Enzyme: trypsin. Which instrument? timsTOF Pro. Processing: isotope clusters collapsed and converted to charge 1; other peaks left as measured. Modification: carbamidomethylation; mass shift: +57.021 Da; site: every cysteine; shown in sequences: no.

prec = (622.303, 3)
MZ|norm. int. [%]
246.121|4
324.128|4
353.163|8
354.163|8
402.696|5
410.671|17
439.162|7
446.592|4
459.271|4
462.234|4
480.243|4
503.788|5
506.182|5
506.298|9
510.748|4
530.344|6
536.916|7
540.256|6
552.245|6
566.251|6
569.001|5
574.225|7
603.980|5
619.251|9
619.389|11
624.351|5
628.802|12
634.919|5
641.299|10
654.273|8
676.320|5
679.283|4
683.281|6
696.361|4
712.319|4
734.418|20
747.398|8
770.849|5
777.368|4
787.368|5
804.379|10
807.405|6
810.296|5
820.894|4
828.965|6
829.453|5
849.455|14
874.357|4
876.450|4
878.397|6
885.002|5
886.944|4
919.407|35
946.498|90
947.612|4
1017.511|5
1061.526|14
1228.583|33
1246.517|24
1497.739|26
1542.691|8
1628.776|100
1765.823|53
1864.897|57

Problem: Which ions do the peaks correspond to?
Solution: y5 619.389; y6 +D 734.418; y7 +D 849.455; y8 +P 946.498; y9 +D 1061.526; y13 1497.739; y14 +M 1628.776; y15 +H 1765.823; b7 804.379; b7^2 402.696; b8 +D 919.407; b10^2 +PD 566.251; b11 +D 1246.517; prec 1864.897; EGH internal 324.128

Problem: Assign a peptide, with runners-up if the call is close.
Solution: VHMLEGHDPDDLAFLR
Probability: 0.99

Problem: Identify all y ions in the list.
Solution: y5, y6, y7, y8, y9, y13, y14 and y15.